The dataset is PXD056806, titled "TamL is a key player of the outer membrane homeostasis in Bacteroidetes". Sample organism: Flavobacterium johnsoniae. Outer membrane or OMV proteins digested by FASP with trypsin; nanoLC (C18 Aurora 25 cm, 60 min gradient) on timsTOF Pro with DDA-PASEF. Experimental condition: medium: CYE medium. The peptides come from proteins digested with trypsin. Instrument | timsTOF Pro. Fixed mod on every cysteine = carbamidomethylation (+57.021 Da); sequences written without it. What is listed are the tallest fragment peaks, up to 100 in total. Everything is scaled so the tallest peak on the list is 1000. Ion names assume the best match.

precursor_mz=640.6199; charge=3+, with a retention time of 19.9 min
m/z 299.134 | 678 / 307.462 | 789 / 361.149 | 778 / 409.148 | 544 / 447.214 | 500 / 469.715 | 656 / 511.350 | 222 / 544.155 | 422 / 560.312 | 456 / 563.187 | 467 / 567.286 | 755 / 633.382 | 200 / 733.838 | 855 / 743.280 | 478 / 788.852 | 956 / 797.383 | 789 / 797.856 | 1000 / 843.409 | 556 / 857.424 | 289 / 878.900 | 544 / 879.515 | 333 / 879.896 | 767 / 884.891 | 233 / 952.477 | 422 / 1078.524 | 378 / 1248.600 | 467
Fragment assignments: y7 857.424; y9 2+ 567.286; y10 1248.600; y14 2+ 878.900; y8-H2O 952.477; y13-NH3 2+ 788.852; b12-H2O 2+ 743.280; a2 299.134
Hits:
1. YYESEDYISHTDNKR, probability 90%
Modified residues: none
Formula: C83H118N22O31
Matched intensity: 32%
Backbone bonds with an ion: 4 of 14
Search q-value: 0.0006
Neutral mass: 1918.838 Da
Stretches of unproven order: Y2-E5, Y7-I8, S9-R15